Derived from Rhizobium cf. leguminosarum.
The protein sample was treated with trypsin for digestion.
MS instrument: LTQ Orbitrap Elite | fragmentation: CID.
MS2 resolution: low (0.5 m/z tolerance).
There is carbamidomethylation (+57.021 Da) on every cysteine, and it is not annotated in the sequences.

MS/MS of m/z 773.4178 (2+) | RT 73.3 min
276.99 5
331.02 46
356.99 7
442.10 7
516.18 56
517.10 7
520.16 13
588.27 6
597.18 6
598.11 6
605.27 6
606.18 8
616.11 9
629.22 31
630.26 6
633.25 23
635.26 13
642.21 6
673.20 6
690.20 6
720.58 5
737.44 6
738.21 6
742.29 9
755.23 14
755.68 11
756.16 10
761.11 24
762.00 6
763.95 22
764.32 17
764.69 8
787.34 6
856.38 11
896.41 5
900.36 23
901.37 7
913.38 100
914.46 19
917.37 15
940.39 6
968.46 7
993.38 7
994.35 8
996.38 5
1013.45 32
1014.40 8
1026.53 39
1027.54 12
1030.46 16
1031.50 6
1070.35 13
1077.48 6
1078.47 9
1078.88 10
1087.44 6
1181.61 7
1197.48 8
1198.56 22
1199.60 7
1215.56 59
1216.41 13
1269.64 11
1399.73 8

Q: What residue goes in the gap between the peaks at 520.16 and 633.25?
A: The gap equals 113.09 and corresponds to leucine or isoleucine (L/I), which has a residue mass of 113.08.

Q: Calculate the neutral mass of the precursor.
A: By the relation M = (m/z − 1.00728) × 2, M is 1544.821 Da.

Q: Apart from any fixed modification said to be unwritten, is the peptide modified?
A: No reportable modification.

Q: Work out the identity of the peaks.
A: 913.38 [y9], 1215.56 [b11], 516.18 [y5], 331.02 [y3], 1026.53 [y10], 1013.45 [b9-NH3], 629.22 [y6], 900.36 [b8-NH3], 633.25 [b5], 1198.56 [b11-NH3], 914.46 [y9 iso1], 764.32 [precursor-H2O^2+], 1030.46 [b9], 917.37 [b8], 635.26 [y12^2+], 520.16 [b4], 1216.41 [b11 iso1], 1027.54 [y10 iso1], 856.38 [y8], 1269.64 [y12], 616.11 [b5-NH3], 742.29 [y7], 1014.40 [b9-NH3 iso1], 1197.48 [b11-H2O], 1399.73 [b13], 1199.60 [b11-NH3 iso1], 901.37 [b8-NH3 iso1], 442.10 [y4-NH3], 517.10 [y5 iso1], 673.20 [b6-NH3], 787.34 [b7-NH3], 690.20 [b6], 605.27 [a5], 630.26 [y6 iso1], 1087.44 [b10], 1031.50 [b9 iso1], 896.41 [y9-NH3], 276.99 [b2]

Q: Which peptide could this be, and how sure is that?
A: LYNEIGNLLGQPSK - confident

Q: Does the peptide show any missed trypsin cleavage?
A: None were missed.